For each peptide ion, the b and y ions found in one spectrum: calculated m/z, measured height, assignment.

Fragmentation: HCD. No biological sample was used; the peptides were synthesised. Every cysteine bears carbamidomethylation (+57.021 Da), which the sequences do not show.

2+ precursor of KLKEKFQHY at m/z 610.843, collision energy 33
242.1863: 367 b2
319.1401: 1000 y2
370.2813: 122 b3
447.1987: 143 y3
490.2534: 449 y7^2
499.3239: 122 b4
520.3060: 918 b8^2
546.7955: 224 y8^2
594.2671: 184 y4
627.4188: 143 b5
722.3621: 327 y5
851.4046: 551 y6
902.5458: 224 b7
979.4996: 980 y7
1092.5836: 510 y8

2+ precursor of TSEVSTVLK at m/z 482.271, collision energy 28
147.1128: 410 y1
189.0870: 600 b2
260.1969: 200 y2
318.1296: 160 b3
359.2653: 70 y3
417.1980: 70 b4
431.7477: 40 y8^2
460.3130: 60 y4
547.3450: 690 y5
646.4134: 790 y6
775.4560: 1000 y7
817.4302: 40 b8
862.4880: 390 y8

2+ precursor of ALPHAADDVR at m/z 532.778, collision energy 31
175.1190: 70 y1
185.1284: 50 b2
274.1874: 720 y2
389.2143: 50 y3
392.1908: 330 y7^2
419.2401: 30 b4
440.7172: 1000 y8^2
490.2773: 30 b5
497.2592: 20 y9^2
504.2412: 30 y4
575.2784: 130 y5
646.3155: 410 y6
676.3413: 10 b7
783.3744: 130 y7
791.3682: 70 b8
880.4272: 200 y8

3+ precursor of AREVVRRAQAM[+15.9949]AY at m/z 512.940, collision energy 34
182.0812: 1000 y1
228.1455: 53 b2
253.1183: 368 y2
356.2166: 158 b6^2
357.1881: 105 b3
434.2672: 105 b7^2
469.7858: 158 b8^2
533.8151: 53 b9^2
555.3250: 105 b5
569.3336: 105 b10^2
642.8513: 105 b11^2

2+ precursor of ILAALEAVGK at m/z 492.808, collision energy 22
204.1343: 40 y2
227.1754: 620 b2
298.2125: 120 b3
303.2027: 20 y3
369.2496: 60 b4
374.2398: 20 y4
379.7240: 20 y8^2
436.2660: 50 y9^2
482.3337: 20 b5
503.2824: 60 y5
616.3665: 110 y6
687.4036: 170 y7
758.4407: 1000 y8
871.5247: 110 y9

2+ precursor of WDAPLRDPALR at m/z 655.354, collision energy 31
175.1190: 170 y1
302.1135: 60 b2
456.2929: 1000 y4
469.2825: 20 y8^2
504.8011: 910 y9^2
854.4155: 640 b7
1022.5054: 30 b9
1135.5895: 50 b10

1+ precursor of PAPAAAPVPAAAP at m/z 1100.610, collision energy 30
169.0972: 200 b2
187.1077: 180 y2
266.1499: 200 b3
337.1870: 610 b4
408.2242: 1000 b5
479.2613: 130 b6
675.3824: 160 b8
693.3930: 210 y8
764.4301: 70 y9
772.4352: 170 b9
843.4723: 300 b10
914.5094: 450 b11
932.5200: 100 y11

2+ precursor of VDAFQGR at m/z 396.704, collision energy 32
175.1190: 390 y1
215.1026: 380 b2
232.1404: 120 y2
286.1397: 60 b3
347.1694: 20 y6^2
360.1990: 270 y3
507.2674: 360 y4
578.3045: 1000 y5
693.3315: 990 y6

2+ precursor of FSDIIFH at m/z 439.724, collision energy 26
156.0768: 470 y1
235.1077: 350 b2
303.1452: 370 y2
350.1347: 150 b3
416.2292: 260 y3
463.2187: 60 b4
529.3133: 200 y4
576.3028: 50 b5
644.3402: 910 y5
731.3723: 1000 y6

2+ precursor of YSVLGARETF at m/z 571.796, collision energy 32
166.0863: 80 y1
251.1026: 260 b2
267.1339: 20 y2
350.1711: 80 b3
552.2776: 40 y4
623.3148: 90 y5
680.3362: 1000 y6
747.4148: 10 b7
793.4203: 730 y7
876.4574: 10 b8
892.4887: 290 y8
977.5051: 20 b9
979.5208: 220 y9

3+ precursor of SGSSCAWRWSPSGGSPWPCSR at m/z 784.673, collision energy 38
145.0608: 230 b2
175.1190: 260 y1
232.0928: 70 b3
260.1208: 60 y4^2
262.1510: 100 y2
401.6869: 30 y6^2
422.1816: 80 y3
519.2344: 1000 y4
705.3137: 180 y5
802.3665: 570 y6
808.8730: 50 y14^2
889.3985: 50 y7
892.3730: 200 b8
901.9127: 90 y15^2
937.4312: 70 y16^2
946.4200: 90 y8
1003.4414: 230 y9
1017.4465: 50 y17^2
1060.9625: 40 y18^2
1078.4523: 40 b9
1090.4735: 160 y10
1165.4844: 70 b10
1187.5262: 280 y11
1274.5582: 50 y12
1460.6376: 70 y13
1463.6121: 30 b14

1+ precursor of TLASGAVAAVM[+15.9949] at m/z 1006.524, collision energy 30
166.0532: 597 y1
265.1216: 567 y2
286.1761: 164 b3
336.1588: 612 y3
407.1959: 657 y4
430.2296: 358 b5
501.2667: 836 b6
506.2643: 209 y5
600.3351: 776 b7
671.3723: 1000 b8
742.4094: 433 b9

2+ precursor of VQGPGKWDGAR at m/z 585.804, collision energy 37
175.1190: 230 y1
228.1343: 250 b2
246.1561: 20 y2
285.1557: 110 b3
303.1775: 890 y3
366.6930: 50 y6^2
395.2037: 40 y7^2
418.2045: 190 y4
443.7301: 280 y8^2
463.2299: 20 b9^2
472.2408: 380 y9^2
536.2701: 40 y10^2
604.2838: 680 y5
732.3787: 130 y6
789.4002: 310 y7
868.4312: 30 b8
886.4530: 380 y8
925.4526: 60 b9
943.4744: 1000 y9
1071.5330: 40 y10

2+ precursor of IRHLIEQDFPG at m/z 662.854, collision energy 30
173.0921: 1000 y2
270.1924: 30 b2
320.1605: 100 y3
381.7347: 30 b6^2
407.2514: 30 b3
445.7640: 60 b7^2
503.2774: 680 b8^2
520.3354: 50 b4
576.8116: 110 b9^2
625.3380: 30 b10^2
633.4195: 160 b5
762.4621: 70 b6
890.5207: 50 b7
918.4567: 50 y8
1005.5476: 510 b8
1152.6160: 440 b9